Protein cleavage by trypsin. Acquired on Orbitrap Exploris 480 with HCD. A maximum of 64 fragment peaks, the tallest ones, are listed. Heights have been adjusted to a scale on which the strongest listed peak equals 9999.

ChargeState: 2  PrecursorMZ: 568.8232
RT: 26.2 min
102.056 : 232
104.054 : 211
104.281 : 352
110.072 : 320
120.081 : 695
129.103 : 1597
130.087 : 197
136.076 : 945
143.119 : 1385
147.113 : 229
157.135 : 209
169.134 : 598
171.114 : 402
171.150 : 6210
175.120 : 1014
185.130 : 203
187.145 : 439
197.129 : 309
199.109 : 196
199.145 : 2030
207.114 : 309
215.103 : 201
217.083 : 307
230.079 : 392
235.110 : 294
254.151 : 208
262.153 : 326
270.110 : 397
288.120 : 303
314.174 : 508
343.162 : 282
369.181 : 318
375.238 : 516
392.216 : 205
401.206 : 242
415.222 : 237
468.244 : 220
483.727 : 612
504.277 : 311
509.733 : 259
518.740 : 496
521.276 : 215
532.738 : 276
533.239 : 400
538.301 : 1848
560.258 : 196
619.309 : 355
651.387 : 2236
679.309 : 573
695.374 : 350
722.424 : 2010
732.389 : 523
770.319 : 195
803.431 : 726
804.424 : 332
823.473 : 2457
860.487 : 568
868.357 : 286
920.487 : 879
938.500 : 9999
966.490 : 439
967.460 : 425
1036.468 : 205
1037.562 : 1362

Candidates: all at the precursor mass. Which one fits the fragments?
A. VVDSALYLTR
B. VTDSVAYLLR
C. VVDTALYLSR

Option C.

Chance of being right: 99%
Fragment assignments: 136.076 Y immonium; 157.135 int. AL-CO; 171.150 a2+; 175.120 y1+; 185.130 int. AL; 199.145 b2+; 215.103 int. VD; 217.083 int. DT; 262.153 y2+; 270.110 int. DTA-H2O; 288.120 int. DTA; 314.174 b3+; 375.238 y3+; 401.206 int. DTAL; 415.222 b4+; 468.244 b5-H2O+; 521.276 y4-NH3+; 538.301 y4+; 651.387 y5+; 722.424 y6+; 823.473 y7+; 920.487 y8-H2O+; 938.500 y8+; 1037.562 y9+